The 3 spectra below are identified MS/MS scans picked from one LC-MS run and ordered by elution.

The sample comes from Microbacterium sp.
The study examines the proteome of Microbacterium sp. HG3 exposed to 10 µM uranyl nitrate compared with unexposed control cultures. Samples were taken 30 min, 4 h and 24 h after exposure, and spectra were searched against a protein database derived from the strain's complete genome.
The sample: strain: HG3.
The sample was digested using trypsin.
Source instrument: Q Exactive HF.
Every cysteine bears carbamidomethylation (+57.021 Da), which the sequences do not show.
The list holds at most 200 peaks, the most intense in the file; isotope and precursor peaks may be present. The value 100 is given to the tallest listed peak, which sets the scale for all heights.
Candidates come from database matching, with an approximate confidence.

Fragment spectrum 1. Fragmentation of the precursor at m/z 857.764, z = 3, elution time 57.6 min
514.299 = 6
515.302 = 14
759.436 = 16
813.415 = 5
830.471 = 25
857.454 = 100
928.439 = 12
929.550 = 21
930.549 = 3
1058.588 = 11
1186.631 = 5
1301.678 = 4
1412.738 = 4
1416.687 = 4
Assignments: y6 (759.44) | y7 (830.47) | y8 (929.55) | y9 (1058.59) | y10 (1186.63) | y11 (1301.68) | y12 (1416.69) | b7 (813.42) | b8 (928.44) | y8 isotope (930.55)
Rank 1: AEEVRVEDKVDDQEVATQLLER
Certainty: 0.90
Modified residues: none
Formula: C107H179N31O42
Monoisotopic mass: 2570.2824 Da
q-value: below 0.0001

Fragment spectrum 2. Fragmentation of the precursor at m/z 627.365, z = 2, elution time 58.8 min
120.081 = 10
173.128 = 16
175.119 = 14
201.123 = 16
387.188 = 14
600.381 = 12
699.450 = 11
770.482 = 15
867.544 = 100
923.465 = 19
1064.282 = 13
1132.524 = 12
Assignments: y1 (175.12) | y6 (600.38) | y7 (699.45) | y8 (770.48) | y9 (867.54) | b4 (387.19) | internal VT-CO (173.13) | internal VT (201.12)
Rank 1: ADVTPAVAVAAIR
Certainty: 0.90
Modified residues: none
Formula: C55H96N16O17
Monoisotopic mass: 1252.7139 Da
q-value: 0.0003

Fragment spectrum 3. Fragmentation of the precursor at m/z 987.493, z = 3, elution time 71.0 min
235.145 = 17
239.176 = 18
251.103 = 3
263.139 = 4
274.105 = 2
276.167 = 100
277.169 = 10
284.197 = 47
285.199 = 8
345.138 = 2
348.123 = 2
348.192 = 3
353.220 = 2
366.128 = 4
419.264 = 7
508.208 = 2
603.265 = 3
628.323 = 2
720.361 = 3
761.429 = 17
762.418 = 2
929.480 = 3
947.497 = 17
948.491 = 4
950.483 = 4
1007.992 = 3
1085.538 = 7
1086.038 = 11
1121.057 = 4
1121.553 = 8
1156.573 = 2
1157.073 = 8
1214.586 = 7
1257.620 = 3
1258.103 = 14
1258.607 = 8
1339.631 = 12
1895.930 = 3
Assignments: y2 (276.17) | y6 (761.43) | y20++ (1085.54) | y21++ (1121.06) | y22++ (1156.57) | y24++ (1257.62) | b3 (284.20) | b7 (720.36) | b10 (947.50) | b10-H2O (929.48) | internal VY-CO (235.15) | internal YS (251.10) | internal VY (263.14) | internal SDA (274.11) | internal SDAA (345.14) | internal YSD (366.13) | y2 isotope (277.17) | b3 isotope (285.20) | y20++ isotope (1086.04) | y21++ isotope (1121.55)
Rank 1: LAVYSDAAGVDLIEHGTVSDADTIRDTR
Certainty: 0.90
Modified residues: none
Formula: C125H202N36O47
Monoisotopic mass: 2959.4523 Da
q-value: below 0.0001